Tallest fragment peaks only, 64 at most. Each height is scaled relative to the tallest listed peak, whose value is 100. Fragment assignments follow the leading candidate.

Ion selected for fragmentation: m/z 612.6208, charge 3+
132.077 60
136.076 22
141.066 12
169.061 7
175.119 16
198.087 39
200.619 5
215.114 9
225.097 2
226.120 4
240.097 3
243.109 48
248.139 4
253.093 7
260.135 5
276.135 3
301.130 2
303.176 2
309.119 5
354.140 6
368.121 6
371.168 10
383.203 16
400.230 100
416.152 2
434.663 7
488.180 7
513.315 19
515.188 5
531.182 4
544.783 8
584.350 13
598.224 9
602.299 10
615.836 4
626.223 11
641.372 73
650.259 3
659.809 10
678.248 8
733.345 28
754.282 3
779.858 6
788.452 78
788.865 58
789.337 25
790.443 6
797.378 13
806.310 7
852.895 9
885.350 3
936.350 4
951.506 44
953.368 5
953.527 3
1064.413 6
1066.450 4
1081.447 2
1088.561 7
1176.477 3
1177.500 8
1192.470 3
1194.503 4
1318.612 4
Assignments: 175.119 = y1 | 303.176 = y2 | 400.230 = y3 | 200.619 = y3(2+) | 513.315 = y4 | 584.350 = y5 | 641.372 = y6 | 951.506 = y8 | 1088.561 = y9 | 544.783 = y9(2+) | 602.299 = y10(2+) | 1318.612 = y11 | 659.809 = y11(2+) | 733.345 = y12(2+) | 797.378 = y13(2+) | 243.109 = b2 | 371.168 = b3 | 885.350 = b7 | 383.203 = y3-17 | 788.865 = y13-17(2+) | 852.895 = y14-17(2+) | 225.097 = b2-18 | 354.140 = b3-17 | 434.663 = b7-17(2+) | 215.114 = a2 | 226.120 = internal-PQ | 248.139 = internal-QF-28 | 253.093 = internal-DH | 276.135 = internal-QF | 301.130 = internal-HY | 368.121 = internal-DDH | 515.188 = internal-FDDH | 531.182 = internal-DDHY | 136.076 = imm. Y
Likeliest peptide: [Carbamidomethyl]-GQQFDDHYFGAIPQR (0.70)
Neutral mass: 1834.841 Da

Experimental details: Protease used: trypsin. Tandem mass spectra were obtained on Q Exactive by means of HCD fragmentation.